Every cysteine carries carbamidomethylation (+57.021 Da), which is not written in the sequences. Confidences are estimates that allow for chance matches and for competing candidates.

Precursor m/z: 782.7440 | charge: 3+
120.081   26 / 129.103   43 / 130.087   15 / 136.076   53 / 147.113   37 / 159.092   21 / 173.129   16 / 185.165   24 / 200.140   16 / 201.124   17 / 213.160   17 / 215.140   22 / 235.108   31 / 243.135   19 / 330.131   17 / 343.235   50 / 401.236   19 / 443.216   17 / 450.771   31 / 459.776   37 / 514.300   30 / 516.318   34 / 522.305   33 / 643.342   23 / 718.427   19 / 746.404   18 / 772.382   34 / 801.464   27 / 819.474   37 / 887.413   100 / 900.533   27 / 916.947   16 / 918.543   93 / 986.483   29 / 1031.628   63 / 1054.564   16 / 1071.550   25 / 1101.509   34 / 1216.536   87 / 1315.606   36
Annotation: 147.113 = y1, 343.235 = y3, 514.300 = y5, 643.342 = y6, 772.382 = y7, 887.413 = y8, 986.483 = y9, 1101.509 = y10, 1216.536 = y11, 1315.606 = y12, 201.124 = b2, 522.305 = b5, 718.427 = b7, 819.474 = b8, 918.543 = b9, 459.776 = b9(2+), 1031.628 = b10, 516.318 = b10(2+), 129.103 = y1-H2O, 130.087 = y1-NH3, 801.464 = b8-H2O, 401.236 = b8-H2O(2+), 900.533 = b9-H2O, 450.771 = b9-H2O(2+), 173.129 = a2, 185.165 = internal VL-CO, 213.160 = internal VL, 215.140 = internal TL, 330.131 = internal VDD, 443.216 = internal LVDD
Leading candidate: VTLHAPVTVLVDDVDEEGNPVK, 99%
Mods: none
Formula: C103H168N26O36
Precursor error: -0.5 ppm
Matched intensity: 82%
Bonds covered: 15 of 21
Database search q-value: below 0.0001

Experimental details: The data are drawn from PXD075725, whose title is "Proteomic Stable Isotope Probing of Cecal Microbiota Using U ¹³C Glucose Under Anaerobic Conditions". Recorded for this sample: organism: mouse cecal microbiota; treatment: 100% U-13C glucose labelling; medium: deoxygenated M9 medium with 0.3 g/L sodium thioglycolate; setting: anaerobic incubation. Protease used: trypsin. Precursors were fragmented using HCD; instrument: Orbitrap Fusion Lumos.